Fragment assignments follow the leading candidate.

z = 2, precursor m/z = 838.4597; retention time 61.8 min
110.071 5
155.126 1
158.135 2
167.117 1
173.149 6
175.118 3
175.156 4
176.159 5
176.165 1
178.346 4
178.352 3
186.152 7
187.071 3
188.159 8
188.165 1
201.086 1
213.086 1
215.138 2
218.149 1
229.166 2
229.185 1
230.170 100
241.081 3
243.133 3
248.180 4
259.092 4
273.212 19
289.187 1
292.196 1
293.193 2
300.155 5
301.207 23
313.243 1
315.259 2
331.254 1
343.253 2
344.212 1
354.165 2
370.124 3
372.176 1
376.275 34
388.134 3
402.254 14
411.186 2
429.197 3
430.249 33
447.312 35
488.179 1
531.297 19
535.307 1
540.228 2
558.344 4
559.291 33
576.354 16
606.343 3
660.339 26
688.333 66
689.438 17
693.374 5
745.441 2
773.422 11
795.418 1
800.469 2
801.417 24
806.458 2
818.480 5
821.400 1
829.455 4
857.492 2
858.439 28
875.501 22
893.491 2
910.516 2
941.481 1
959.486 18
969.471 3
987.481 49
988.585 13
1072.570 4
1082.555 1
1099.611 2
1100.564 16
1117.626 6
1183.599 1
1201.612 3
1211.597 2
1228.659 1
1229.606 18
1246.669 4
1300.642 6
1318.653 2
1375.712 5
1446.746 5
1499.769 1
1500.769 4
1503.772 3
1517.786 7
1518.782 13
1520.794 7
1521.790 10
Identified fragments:
mz,ion
187.071,GE internal
201.086,EA internal
215.138,EL-CO internal
230.170,whole tag
241.081,EE-H2O internal
243.133,EL internal
259.092,EE internal
273.212,a1
300.155,ELG internal
301.207,b1
354.165,EEL-H2O internal
370.124,EEE-H2O internal
372.176,EEL internal
376.275,y1
388.134,EEE internal
402.254,a2
429.197,EELG internal
430.249,b2
447.312,y2
531.297,a3
558.344,y3-H2O
559.291,b3
576.354,y3
660.339,a4
688.333,b4
689.438,y4
773.422,a5
800.469,y5-H2O
801.417,b5
818.480,y5
829.455,precursor-H2O++
857.492,y6-H2O
858.439,b6
875.501,y6
959.486,a7
969.471,b7-H2O
987.481,b7
988.585,y7
1072.570,a8
1082.555,b8-H2O
1099.611,y8-H2O
1100.564,b8
1117.626,y8
1201.612,a9
1211.597,b9-H2O
1228.659,y9-H2O
1229.606,b9
1246.669,y9
1300.642,b10
1375.712,y10
Suggested sequence: [+229.1629]-AEEELGELEAK[+229.1629]
How sure: 0.99
Mods: a TMT 6/10/11-plex tag on the N-terminus and a TMT 6/10/11-plex tag on K11
Calculated mass: 1674.9082 Da
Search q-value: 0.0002
Observed mass: 1674.905 Da

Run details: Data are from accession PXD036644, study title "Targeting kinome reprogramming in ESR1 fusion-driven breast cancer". Species in the dataset: Homo sapiens and Mus musculus. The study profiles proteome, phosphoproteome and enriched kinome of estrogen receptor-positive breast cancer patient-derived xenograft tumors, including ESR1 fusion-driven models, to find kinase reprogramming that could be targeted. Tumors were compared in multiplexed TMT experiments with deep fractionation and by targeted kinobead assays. Sample details: material: patient-derived xenograft tumor; clinical group: ER-positive breast cancer; fraction: 04. enzyme=trypsin. Instrument used: LTQ Orbitrap. Fragmentation used: HCD.